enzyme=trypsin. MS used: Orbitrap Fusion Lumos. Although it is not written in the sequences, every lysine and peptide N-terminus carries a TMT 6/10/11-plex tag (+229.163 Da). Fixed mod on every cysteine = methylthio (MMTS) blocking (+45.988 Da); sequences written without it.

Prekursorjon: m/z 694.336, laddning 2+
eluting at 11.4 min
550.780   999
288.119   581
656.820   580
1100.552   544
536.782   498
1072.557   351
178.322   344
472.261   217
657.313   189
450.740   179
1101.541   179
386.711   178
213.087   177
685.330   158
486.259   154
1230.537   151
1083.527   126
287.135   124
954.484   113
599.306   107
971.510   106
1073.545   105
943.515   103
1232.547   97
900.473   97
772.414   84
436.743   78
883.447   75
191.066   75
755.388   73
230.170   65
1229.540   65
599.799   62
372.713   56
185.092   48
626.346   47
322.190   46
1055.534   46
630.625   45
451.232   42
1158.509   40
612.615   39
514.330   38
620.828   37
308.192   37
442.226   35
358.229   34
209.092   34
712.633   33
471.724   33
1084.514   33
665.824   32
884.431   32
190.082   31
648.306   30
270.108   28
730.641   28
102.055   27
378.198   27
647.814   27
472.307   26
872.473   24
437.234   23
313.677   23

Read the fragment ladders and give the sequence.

The precursor's neutral mass is 1386.657 Da, given m/z 694.336 and charge 2+.

b series, read from the N-terminus, beginning at a proton (1.007):
b1 358.229: +357.222 = Q with the terminal +229.16
b2 514.330: +156.101 = R
b4 772.414: +258.084 = tentatively E + E
b5 900.473: +128.059 = Q
b6 971.510: +71.037 = A
b7 1100.552: +129.042 = E
Spacing between the final b ion and MH+ minus water: 269.10 = residues not identified by this step

These singly charged ions give only part of the sequence: QR[258.084]QAE[269.10].

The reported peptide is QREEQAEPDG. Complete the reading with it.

258.084: EE, 258.085 by calculation
269.10: PDG, 269.101 by calculation
Calculated mass 1386.658 Da; observed 1386.657 Da.

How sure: 99%
Fragment ions: immonium E (102.055); internal PD-CO (185.092); y2 (191.066); internal PD (213.087); cleaved tag (230.170); y3-H2O (270.108); y3 (288.119); b1 (358.229); b5-NH3^2+ (442.226); b5^2+ (450.740); b6^2+ (486.259); b2 (514.330); b7^2+ (550.780); b8^2+ (599.306); b3-NH3 (626.346); b9-H2O^2+ (647.814); b9-NH3^2+ (648.306); b9^2+ (656.820); parent-H2O^2+ (685.330); b4-NH3 (755.388); b4 (772.414); a5 (872.473); b5-NH3 (883.447); b5 (900.473); a6 (943.515); b6-NH3 (954.484); b6 (971.510); a7 (1072.557); b7-NH3 (1083.527); b7 (1100.552)